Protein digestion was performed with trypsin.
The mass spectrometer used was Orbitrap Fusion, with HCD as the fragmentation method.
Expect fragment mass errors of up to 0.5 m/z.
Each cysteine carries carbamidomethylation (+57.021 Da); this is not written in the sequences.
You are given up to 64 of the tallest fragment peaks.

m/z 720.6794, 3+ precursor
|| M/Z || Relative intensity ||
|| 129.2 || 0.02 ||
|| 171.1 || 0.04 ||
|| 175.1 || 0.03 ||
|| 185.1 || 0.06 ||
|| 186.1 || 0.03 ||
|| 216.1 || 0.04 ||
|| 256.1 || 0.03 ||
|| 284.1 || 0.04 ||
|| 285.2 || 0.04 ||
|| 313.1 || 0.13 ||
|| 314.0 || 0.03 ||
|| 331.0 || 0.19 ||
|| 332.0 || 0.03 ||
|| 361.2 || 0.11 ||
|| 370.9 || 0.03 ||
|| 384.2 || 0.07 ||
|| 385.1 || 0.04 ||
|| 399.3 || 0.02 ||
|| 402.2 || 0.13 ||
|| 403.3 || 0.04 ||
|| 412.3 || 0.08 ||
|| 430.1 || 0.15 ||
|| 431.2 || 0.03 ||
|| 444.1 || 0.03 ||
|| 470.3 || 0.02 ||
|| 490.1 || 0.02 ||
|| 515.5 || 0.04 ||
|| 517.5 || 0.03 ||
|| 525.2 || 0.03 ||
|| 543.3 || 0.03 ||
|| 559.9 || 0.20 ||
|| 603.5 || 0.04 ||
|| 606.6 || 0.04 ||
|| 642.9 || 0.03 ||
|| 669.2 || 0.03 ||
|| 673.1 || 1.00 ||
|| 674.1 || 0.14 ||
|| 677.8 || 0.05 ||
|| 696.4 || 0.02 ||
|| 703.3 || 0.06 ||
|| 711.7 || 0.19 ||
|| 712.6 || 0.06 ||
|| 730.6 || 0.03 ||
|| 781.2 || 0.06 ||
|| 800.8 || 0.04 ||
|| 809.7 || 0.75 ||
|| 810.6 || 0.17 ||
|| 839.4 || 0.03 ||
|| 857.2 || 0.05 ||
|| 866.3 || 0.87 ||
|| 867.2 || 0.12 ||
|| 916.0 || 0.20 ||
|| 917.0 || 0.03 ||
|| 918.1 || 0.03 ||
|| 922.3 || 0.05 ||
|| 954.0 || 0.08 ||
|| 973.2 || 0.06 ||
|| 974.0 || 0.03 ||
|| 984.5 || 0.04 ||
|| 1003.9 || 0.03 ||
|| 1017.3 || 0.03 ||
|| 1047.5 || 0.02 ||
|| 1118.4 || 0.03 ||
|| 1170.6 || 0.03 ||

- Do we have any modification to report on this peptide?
  No, none.

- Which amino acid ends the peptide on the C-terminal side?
  Arginine, written R.

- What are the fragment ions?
  175.1 (y1 +R), 361.2 (y2 +W), 490.1 (y3 +E), 1118.4 (y8), 559.9 (y8 2+), 673.1 (y10 2+ +PE), 809.7 (y13 2+ +GTD), 866.3 (y14 2+ +I), 216.1 (b3 +AGS), 331.0 (b4 +D), 430.1 (b5 +V), 543.3 (b6 +I), 313.1 (b4-H2O), 525.2 (b6-H2O), 402.2 (a5), 431.2 (b5 M+1)

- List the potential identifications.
  AGSDVIGTDPEIRTEEEWR
Confidence in the match: 0.99
Close rivals: n/a

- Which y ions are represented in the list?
  y1, y2, y3, y8, y10, y13 and y14.

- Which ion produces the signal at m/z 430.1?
  For m/z 430.1, the assignment is b5: the first 5 residues (AGSDV), charge 1+.